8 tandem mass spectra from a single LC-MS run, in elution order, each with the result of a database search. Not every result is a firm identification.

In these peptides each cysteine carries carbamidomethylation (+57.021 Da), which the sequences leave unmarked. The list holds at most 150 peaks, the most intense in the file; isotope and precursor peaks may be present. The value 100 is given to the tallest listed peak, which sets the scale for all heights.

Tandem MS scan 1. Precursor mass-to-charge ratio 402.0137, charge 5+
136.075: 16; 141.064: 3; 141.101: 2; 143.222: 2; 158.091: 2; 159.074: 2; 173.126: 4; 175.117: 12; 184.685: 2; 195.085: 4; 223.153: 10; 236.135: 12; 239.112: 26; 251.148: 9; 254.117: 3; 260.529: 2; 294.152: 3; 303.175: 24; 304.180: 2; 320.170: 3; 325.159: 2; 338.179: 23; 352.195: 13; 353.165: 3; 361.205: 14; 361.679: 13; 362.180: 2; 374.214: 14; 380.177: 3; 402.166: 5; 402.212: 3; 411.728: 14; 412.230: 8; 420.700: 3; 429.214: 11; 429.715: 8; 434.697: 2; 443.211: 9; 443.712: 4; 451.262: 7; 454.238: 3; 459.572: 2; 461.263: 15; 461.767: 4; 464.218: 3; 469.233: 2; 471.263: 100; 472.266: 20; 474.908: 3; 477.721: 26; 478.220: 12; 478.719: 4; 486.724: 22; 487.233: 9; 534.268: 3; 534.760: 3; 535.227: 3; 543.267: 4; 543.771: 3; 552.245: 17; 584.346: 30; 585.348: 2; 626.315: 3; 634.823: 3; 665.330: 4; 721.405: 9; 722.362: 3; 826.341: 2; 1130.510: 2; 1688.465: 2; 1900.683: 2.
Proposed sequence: KGN[Deamidated]NHLGYSLVTHIPAGAR (uncertain, 55%); alternatively KGNN[Deamidated]HLGYSLVTHIPAGAR (uncertain, 40%)
Ions assigned (first sequence): 471.263 (y5) | 584.346 (y6) | 477.721 (b9-H2O++) | 239.112 (internal TH) | 303.175 (y3) | 338.179 (internal VTH) | 486.724 (b9++) | 472.266 (y5 isotope) | 552.245 (b5) | 136.075 (Imm-Y) | 461.263 (y9++) | 411.728 (y8++) | 361.205 (y7++) | 374.214 (y4) | 352.195 (internal THI) | 361.679 (b7++) | 478.220 (b9-H2O++ isotope) | 236.135 (y5++) | 175.117 (y1) | 429.214 (b12+++) | 223.153 (internal HL-CO) | 251.148 (internal HL) | 443.211 (b8++) | 721.405 (y7) | 412.230 (y8++ isotope) | 451.262 (internal LVTH) | 443.712 (b8++ isotope) | 478.719 (b9-H2O++ 2nd isotope) | 461.767 (y9++ isotope) | 665.330 (b6) | 543.267 (b10++) | 535.227 (b5-NH3) | 320.170 (internal VTH-H2O) | 454.238 (y5-NH3) | 353.165 (b7-NH3++) | 474.908 (b13+++) | 543.771 (b10++ isotope) | 534.760 (b10-NH3++) | 585.348 (y6 isotope) | 158.091 (y1-NH3) | 304.180 (y3 isotope) | 362.180 (b7++ isotope) | 434.697 (b8-NH3++)

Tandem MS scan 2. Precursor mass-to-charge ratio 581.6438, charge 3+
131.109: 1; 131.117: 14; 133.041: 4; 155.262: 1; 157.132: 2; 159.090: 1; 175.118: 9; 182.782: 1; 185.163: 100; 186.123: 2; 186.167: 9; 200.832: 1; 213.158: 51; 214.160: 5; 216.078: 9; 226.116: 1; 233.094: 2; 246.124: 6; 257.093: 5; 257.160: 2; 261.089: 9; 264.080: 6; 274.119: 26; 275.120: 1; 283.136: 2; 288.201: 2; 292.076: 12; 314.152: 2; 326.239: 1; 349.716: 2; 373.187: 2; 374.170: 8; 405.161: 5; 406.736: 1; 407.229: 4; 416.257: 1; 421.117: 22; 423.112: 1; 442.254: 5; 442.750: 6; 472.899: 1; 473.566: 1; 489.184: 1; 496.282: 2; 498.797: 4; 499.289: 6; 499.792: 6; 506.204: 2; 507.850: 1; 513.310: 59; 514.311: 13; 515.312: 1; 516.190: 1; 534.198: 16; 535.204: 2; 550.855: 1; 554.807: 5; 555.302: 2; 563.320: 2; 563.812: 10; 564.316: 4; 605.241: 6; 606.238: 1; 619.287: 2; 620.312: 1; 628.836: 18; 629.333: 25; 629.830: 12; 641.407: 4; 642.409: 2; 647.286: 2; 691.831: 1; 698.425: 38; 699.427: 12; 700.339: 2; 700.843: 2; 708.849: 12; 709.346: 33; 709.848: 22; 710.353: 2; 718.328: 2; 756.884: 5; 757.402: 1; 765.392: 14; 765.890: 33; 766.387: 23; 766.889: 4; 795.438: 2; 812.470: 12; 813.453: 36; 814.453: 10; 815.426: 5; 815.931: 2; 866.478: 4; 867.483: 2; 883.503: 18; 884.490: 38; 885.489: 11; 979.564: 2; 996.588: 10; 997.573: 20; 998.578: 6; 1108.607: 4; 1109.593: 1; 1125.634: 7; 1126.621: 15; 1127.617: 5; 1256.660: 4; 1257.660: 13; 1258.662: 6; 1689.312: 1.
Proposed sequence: LVLCMELAN[Deamidated]GKPQIR (probable, 95%)
Ions assigned: 185.163 (a2) | 513.310 (y4) | 213.158 (b2) | 698.425 (y6) | 884.490 (y8) | 813.453 (y7) | 765.890 (y13++) | 709.346 (y12++) | 274.119 (internal LC) | 629.333 (y11++) | 766.387 (y13++ isotope) | 421.117 (internal CME) | 709.848 (y12++ isotope) | 997.573 (y9) | 534.198 (internal LCME) | 1126.621 (y10) | 1257.660 (y11) | 514.311 (y4 isotope) | 292.076 (internal CM) | 699.427 (y6 isotope) | 629.830 (y11++ isotope) | 885.489 (y8 isotope) | 814.453 (y7 isotope) | 563.812 (y10++) | 175.118 (y1) | 186.167 (a2 isotope) | 261.089 (internal ME) | 374.170 (internal MEL) | 499.289 (y9++) | 246.124 (internal LC-CO) | 264.080 (internal CM-CO) | 499.792 (y9++ isotope) | 998.578 (y9 isotope) | 442.750 (y8++) | 1258.662 (y11 isotope) | 815.426 (y14++) | 214.160 (b2 isotope) | 554.807 (y10-H2O++) | 405.161 (internal LCM) | 756.884 (y13-H2O++) | 1127.617 (y10 isotope) | 564.316 (y10++ isotope) | 407.229 (y7++) | 1108.607 (y10-H2O) | 133.041 (Imm-C(cam)) | 641.407 (y5) | 766.889 (y13++ 2nd isotope) | 373.187 (internal VLC) | 288.201 (y2) | 535.204 (internal LCME isotope) | 555.302 (y10-NH3++) | 496.282 (y4-NH3) | 233.094 (internal ME-CO) | 642.409 (y5 isotope) | 186.123 (internal GK) | 700.339 (y12-H2O++) | 257.160 (y4++) | 815.931 (y14++ isotope) | 349.716 (y6++) | 700.843 (y12-H2O++ isotope) | 710.353 (y12++ 2nd isotope) | 1109.593 (y10-NH3) | 515.312 (y4 2nd isotope) | 275.120 (internal LC isotope) | 326.239 (b3) | 226.116 (internal PQ) | 416.257 (y3)

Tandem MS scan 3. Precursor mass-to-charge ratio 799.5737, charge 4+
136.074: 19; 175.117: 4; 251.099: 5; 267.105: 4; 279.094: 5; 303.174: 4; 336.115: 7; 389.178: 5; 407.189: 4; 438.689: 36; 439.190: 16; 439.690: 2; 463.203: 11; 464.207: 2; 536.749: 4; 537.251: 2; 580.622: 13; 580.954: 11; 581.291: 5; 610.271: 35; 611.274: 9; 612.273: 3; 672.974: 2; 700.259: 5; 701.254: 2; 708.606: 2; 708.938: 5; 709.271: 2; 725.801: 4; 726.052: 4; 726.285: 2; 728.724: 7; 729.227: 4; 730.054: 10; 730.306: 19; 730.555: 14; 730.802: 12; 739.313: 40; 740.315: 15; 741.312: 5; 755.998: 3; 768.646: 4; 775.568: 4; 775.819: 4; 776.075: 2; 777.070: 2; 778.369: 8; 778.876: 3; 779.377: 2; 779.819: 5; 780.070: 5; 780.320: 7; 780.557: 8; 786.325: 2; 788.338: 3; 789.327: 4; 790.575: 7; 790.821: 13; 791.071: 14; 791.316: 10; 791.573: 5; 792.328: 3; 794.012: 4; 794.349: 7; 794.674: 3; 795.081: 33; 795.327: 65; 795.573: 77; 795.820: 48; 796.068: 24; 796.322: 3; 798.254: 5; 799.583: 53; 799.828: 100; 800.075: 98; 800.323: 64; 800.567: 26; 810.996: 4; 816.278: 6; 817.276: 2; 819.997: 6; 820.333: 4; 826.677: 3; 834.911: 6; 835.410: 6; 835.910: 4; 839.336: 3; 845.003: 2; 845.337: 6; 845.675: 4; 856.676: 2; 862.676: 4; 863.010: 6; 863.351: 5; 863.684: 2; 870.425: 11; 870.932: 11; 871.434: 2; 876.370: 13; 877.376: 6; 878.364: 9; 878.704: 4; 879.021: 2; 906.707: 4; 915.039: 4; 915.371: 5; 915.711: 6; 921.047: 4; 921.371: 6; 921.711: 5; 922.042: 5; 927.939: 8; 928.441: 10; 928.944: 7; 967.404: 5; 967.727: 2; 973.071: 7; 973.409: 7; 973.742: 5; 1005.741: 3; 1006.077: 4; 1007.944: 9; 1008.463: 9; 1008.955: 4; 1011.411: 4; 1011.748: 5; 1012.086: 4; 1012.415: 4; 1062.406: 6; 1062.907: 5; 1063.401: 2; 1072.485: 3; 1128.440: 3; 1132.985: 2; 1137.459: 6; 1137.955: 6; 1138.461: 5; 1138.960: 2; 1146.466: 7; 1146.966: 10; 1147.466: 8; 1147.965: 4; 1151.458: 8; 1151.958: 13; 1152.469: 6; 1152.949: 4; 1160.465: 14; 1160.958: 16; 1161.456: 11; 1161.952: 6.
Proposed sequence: unassigned

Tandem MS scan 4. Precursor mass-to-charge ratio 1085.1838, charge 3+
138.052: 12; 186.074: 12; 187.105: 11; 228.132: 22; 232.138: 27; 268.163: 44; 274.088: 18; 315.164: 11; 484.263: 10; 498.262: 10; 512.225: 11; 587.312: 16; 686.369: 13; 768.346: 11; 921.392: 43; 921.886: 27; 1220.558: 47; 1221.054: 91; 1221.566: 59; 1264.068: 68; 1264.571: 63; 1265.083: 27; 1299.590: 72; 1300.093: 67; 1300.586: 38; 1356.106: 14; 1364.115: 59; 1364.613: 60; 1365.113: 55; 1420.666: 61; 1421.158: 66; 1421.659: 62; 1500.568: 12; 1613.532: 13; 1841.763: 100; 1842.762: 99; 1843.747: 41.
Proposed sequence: VSVQLEASPAFLAVPEKEQETYCICGN[Deamidated]GR (probable, 85%)
Ions assigned: 1841.763 (y15) | 1842.762 (y15 isotope) | 1221.054 (y21++ isotope) | 1299.590 (y23++) | 1264.068 (y22++) | 1300.093 (y23++ isotope) | 1421.158 (y25++ isotope) | 1264.571 (y22++ isotope) | 1421.659 (y25++ 2nd isotope) | 1420.666 (y25++) | 1364.613 (y24++ isotope) | 1364.115 (y24++) | 1221.566 (y21++ 2nd isotope) | 1365.113 (y24++ 2nd isotope) | 1220.558 (y21++) | 268.163 (b3-H2O) | 921.392 (y15++) | 1300.586 (y23++ 2nd isotope) | 232.138 (y2) | 1265.083 (y22++ 2nd isotope) | 921.886 (y15++ isotope) | 228.132 (internal VQ) | 315.164 (internal SVQ) | 187.105 (b2)

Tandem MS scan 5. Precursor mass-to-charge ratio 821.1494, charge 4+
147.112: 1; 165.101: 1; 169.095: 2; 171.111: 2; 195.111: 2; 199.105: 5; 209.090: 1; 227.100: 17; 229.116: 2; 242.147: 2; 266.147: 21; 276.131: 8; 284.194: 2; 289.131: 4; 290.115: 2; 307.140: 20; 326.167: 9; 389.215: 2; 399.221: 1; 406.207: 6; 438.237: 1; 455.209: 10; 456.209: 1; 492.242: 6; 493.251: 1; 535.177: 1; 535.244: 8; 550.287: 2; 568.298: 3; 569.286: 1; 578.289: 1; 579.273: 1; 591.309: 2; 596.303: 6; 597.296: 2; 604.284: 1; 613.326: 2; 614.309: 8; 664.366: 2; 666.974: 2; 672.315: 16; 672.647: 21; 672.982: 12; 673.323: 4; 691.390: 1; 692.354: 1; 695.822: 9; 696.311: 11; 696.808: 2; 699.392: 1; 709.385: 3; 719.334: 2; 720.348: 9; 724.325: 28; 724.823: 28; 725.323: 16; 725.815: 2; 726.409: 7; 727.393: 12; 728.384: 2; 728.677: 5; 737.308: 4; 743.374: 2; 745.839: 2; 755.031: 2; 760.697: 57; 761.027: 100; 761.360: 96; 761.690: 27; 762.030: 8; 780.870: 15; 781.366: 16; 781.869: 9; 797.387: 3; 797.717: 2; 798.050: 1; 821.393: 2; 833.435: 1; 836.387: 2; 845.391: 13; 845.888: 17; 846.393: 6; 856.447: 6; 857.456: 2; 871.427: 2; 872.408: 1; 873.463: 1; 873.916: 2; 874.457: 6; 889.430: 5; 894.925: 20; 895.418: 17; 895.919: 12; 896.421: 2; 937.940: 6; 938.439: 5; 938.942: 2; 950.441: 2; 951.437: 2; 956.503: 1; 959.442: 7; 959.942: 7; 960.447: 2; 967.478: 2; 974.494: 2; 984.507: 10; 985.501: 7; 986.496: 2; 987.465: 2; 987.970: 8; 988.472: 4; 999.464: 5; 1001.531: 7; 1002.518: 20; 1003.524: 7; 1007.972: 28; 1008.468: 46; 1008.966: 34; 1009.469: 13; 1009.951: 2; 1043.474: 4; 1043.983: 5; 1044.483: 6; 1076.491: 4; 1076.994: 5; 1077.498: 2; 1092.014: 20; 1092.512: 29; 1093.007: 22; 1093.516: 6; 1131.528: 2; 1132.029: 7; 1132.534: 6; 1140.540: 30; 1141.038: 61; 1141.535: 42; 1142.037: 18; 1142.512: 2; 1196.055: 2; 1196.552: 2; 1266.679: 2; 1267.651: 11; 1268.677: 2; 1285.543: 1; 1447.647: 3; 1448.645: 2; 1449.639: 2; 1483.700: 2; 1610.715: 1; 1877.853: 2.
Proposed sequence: LGLN[Deamidated]SQLFQPPAPEVELGPSRGQESNEVCK (favoured, 65%); alternatively LGLNSQ[Deamidated]LFQPPAPEVELGPSRGQESNEVCK (outside chance, 30%)
Ions assigned (first sequence): 761.027 (y21+++ isotope) | 761.360 (y21+++ 2nd isotope) | 1141.038 (y21++ isotope) | 760.697 (y21+++) | 1008.468 (y18++ isotope) | 1141.535 (y21++ 2nd isotope) | 1008.966 (y18++ 2nd isotope) | 1140.540 (y21++) | 1092.512 (y20++ isotope) | 1007.972 (y18++) | 724.823 (y13++ isotope) | 724.325 (y13++) | 761.690 (y21+++ 3rd isotope) | 1093.007 (y20++ 2nd isotope) | 266.147 (internal PPA) | 672.647 (y18+++ isotope) | 307.140 (y2) | 894.925 (y16++) | 1002.518 (b9) | 1092.014 (y20++) | 1142.037 (y21++ 3rd isotope) | 845.888 (y15++ isotope) | 895.418 (y16++ isotope) | 227.100 (internal PE) | 781.366 (y14++ isotope) | 672.315 (y18+++) | 725.323 (y13++ 2nd isotope) | 780.870 (y14++) | 845.391 (y15++) | 1009.469 (y18++ 3rd isotope) | 895.919 (y16++ 2nd isotope) | 672.982 (y18+++ 2nd isotope) | 727.393 (b7) | 1267.651 (b12) | 984.507 (b9-H2O) | 455.209 (internal PEVE) | 695.822 (y12++) | 781.869 (y14++ 2nd isotope) | 326.167 (internal PEV) | 535.244 (y4) | 614.309 (b6) | 276.131 (internal FQ) | 959.442 (y17++) | 959.942 (y17++ isotope) | 1003.524 (b9 isotope) | 1132.029 (y21-NH3++) | 1093.516 (y20++ 3rd isotope) | 874.457 (b8) | 492.242 (internal PPAPE) | 596.303 (b6-H2O) | 856.447 (b8-H2O) | 846.393 (y15++ 2nd isotope) | 406.207 (y3) | 1132.534 (y21-NH3++ isotope) | 199.105 (internal PE-CO) | 999.464 (y18-NH3++) | 673.323 (y18+++ 3rd isotope) | 289.131 (y2-H2O) | 1447.647 (y13) | 709.385 (b7-H2O) | 896.421 (y16++ 3rd isotope) | 1196.552 (y22-NH3++ isotope) | 389.215 (internal QLF) | 195.111 (internal PP) | 960.447 (y17++ 2nd isotope) | 950.441 (y17-H2O++) | 836.387 (y15-H2O++) | 591.309 (internal PPAPEV) | 242.147 (internal QL) | 857.456 (b8-H2O isotope) | 284.194 (b3) | 171.111 (b2) | 169.095 (internal PA) | 1196.055 (y22-NH3++) | 229.116 (internal LN[Deamidated]) | 1448.645 (y13 isotope) | 290.115 (y2-NH3) | 1131.528 (y21-H2O++) | 1449.639 (y13 2nd isotope) | 209.090 (internal PE-H2O) | 699.392 (a7) | 147.112 (y1) | 399.221 (b4) | 456.209 (internal PEVE isotope)

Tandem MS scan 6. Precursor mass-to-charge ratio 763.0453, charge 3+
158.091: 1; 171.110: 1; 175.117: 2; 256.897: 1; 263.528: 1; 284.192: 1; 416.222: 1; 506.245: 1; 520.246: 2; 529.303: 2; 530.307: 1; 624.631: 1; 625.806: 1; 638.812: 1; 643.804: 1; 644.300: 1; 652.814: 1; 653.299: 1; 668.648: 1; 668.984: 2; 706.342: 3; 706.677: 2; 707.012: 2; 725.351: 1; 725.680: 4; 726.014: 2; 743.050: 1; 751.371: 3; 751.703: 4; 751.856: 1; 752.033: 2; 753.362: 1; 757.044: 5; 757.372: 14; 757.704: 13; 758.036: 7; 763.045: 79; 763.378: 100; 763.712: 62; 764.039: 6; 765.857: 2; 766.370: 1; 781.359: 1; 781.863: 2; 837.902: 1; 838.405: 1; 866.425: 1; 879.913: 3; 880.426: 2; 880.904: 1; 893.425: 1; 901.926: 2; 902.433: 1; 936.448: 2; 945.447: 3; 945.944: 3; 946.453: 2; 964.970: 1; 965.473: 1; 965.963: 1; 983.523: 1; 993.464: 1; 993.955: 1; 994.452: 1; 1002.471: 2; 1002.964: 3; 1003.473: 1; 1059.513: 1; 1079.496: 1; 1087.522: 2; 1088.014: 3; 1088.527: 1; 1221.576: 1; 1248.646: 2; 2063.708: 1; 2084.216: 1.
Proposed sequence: LGLNSQLFQPPAPEVELGPSR with a calcium ion in place of two protons (+37.947 Da) (unlocalised) (probable, 90%)
Ions assigned: 763.378 (precursor+++ isotope) | 763.045 (precursor+++) | 763.712 (precursor+++ 2nd isotope) | 757.372 (precursor-NH3+++) | 757.704 (precursor-NH3+++ isotope) | 758.036 (precursor-NH3+++ 2nd isotope) | 757.044 (precursor-H2O+++) | 1002.964 (y18++ isotope) | 945.944 (y17++ isotope) | 706.342 (y19+++) | 945.447 (y17++) | 1002.471 (y18++) | 946.453 (y17++ 2nd isotope) | 175.117 (y1) | 901.926 (y16++) | 706.677 (y19+++ isotope) | 1087.522 (y20++) | 936.448 (y17-H2O++) | 707.012 (y19+++ 2nd isotope) | 1248.646 (b12-H2O) | 529.303 (y5) | 725.351 (y20+++) | 643.804 (y12++) | 1003.473 (y18++ 2nd isotope) | 993.464 (y18-H2O++) | 983.523 (b9-H2O) | 530.307 (y5 isotope) | 644.300 (y12++ isotope) | 781.359 (y14++) | 668.648 (y18+++) | 171.110 (b2) | 838.405 (y15++ isotope) | 837.902 (y15++) | 284.192 (b3) | 416.222 (y4) | 902.433 (y16++ isotope) | 893.425 (y16-NH3++) | 158.091 (y1-NH3)

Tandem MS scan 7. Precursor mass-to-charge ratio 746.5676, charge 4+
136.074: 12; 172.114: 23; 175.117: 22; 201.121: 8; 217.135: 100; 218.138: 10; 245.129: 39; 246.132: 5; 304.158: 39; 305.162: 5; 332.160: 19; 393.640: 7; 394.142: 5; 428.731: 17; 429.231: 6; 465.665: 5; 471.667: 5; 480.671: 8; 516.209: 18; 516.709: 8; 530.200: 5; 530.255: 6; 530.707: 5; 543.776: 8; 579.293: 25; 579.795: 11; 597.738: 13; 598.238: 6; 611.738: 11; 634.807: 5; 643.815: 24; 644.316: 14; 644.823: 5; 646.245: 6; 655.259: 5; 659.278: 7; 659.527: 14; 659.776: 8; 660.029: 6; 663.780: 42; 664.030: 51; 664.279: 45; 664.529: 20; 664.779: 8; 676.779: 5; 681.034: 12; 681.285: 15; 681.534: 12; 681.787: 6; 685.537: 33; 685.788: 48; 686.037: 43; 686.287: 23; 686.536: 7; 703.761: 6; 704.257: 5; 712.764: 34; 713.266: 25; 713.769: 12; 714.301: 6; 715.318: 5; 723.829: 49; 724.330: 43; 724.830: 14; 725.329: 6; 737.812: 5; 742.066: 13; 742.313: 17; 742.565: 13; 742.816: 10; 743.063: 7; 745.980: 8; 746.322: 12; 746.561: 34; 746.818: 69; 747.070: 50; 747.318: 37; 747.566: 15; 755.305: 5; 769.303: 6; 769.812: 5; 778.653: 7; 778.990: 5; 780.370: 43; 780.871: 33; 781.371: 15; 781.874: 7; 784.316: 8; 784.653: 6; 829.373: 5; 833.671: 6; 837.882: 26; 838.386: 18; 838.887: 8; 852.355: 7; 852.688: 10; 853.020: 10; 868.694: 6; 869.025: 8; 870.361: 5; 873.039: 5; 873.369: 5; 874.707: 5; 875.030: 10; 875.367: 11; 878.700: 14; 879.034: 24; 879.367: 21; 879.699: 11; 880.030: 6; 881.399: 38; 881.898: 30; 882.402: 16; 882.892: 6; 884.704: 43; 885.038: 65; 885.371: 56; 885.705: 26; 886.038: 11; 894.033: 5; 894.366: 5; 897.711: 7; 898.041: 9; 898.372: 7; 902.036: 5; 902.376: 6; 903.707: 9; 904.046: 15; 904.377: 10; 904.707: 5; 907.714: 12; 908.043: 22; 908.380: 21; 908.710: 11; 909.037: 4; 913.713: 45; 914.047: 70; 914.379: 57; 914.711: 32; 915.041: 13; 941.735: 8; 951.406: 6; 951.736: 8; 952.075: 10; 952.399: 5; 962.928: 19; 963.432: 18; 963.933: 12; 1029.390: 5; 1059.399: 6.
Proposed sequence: MLSPGFDSSVYSDLCEATEAVRPEER + a calcium ion in place of two protons (+37.947 Da) (site open) (probable, 90%)
Ions assigned: 217.135 (a2) | 914.047 (y24+++ isotope) | 885.038 (y23+++ isotope) | 914.379 (y24+++ 2nd isotope) | 885.371 (y23+++ 2nd isotope) | 664.030 (y23++++ isotope) | 723.829 (y12++) | 685.788 (y24++++ isotope) | 664.279 (y23++++ 2nd isotope) | 913.713 (y24+++) | 724.330 (y12++ isotope) | 686.037 (y24++++ 2nd isotope) | 884.704 (y23+++) | 780.370 (y13++) | 663.780 (y23++++) | 245.129 (b2) | 304.158 (y2) | 881.399 (y15++) | 685.537 (y24++++) | 780.871 (y13++ isotope) | 914.711 (y24+++ 3rd isotope) | 881.898 (y15++ isotope) | 885.705 (y23+++ 3rd isotope) | 837.882 (y14++) | 579.293 (y10++) | 643.815 (y11++) | 686.287 (y24++++ 3rd isotope) | 175.117 (y1) | 664.529 (y23++++ 3rd isotope) | 962.928 (y16++) | 332.160 (b3) | 963.432 (y16++ isotope) | 838.386 (y14++ isotope) | 428.731 (y7++) | 742.313 (precursor-NH3++++) | 882.402 (y15++ 2nd isotope) | 781.371 (y13++ 2nd isotope) | 644.316 (y11++ isotope) | 724.830 (y12++ 2nd isotope) | 742.066 (precursor-H2O++++) | 742.565 (precursor-NH3++++ isotope) | 136.074 (Imm-Y) | 963.933 (y16++ 2nd isotope) | 579.795 (y10++ isotope) | 952.075 (y25+++ 2nd isotope) | 742.816 (precursor-NH3++++ 2nd isotope) | 218.138 (a2 isotope) | 852.688 (y22+++ isotope) | 853.020 (y22+++ 2nd isotope) | 784.316 (y20+++) | 838.887 (y14++ 2nd isotope) | 543.776 (y9++) | 951.736 (y25+++ isotope) | 201.121 (internal LS) | 743.063 (precursor-NH3++++ 3rd isotope) | 852.355 (y22+++) | 781.874 (y13++ 3rd isotope) | 530.255 (y4) | 725.329 (y12++ 3rd isotope) | 429.231 (y7++ isotope) | 784.653 (y20+++ isotope) | 951.406 (y25+++) | 1059.399 (b10) | 829.373 (y14-NH3++) | 634.807 (y11-H2O++) | 246.132 (b2 isotope) | 715.318 (y12-NH3++) | 305.162 (y2 isotope) | 644.823 (y11++ 2nd isotope)

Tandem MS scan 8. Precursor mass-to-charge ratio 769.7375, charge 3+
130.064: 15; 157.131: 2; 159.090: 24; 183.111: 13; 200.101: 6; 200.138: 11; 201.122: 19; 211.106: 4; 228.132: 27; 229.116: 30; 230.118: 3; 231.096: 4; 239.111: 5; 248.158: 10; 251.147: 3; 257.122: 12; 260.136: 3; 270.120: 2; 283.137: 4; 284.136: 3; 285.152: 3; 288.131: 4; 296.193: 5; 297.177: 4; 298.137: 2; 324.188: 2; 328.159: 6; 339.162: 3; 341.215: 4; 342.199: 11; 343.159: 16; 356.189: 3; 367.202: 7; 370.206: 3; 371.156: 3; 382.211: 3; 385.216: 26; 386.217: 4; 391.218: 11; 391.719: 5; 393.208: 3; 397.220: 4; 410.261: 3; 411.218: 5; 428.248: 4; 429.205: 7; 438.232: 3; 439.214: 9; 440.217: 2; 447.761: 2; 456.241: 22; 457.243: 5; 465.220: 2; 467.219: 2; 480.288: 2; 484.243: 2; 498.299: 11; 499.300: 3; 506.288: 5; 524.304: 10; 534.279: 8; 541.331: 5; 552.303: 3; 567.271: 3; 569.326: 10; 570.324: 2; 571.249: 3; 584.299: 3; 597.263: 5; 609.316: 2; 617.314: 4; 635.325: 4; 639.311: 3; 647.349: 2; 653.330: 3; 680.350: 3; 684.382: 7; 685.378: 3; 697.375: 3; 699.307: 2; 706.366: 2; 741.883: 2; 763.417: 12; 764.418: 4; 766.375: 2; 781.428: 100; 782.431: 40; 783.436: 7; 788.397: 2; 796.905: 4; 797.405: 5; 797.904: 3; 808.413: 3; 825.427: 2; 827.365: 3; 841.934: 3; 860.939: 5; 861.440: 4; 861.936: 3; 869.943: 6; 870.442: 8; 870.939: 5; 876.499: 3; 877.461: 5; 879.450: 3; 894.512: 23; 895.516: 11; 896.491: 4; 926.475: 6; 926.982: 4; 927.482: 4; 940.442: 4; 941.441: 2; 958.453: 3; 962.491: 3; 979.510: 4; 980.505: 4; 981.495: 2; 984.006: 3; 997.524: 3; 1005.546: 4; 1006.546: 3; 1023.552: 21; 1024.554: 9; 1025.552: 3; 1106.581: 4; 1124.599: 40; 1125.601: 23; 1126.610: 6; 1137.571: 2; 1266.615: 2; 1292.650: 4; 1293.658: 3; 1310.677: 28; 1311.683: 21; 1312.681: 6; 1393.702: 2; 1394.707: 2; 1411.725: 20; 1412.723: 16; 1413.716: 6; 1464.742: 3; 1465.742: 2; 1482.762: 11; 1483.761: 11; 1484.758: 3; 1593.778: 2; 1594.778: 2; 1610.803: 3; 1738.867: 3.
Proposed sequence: none found

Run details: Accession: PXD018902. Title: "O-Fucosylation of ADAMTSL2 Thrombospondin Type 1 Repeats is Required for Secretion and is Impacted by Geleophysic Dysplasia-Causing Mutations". Source species: Mus musculus. Conditions of this sample: strain: HEK293T (expression host); material: purified recombinant ADAMTSL2-Myc-6xHis protein. Protease used: trypsin. Spectra from Q Exactive, fragmentation method HCD.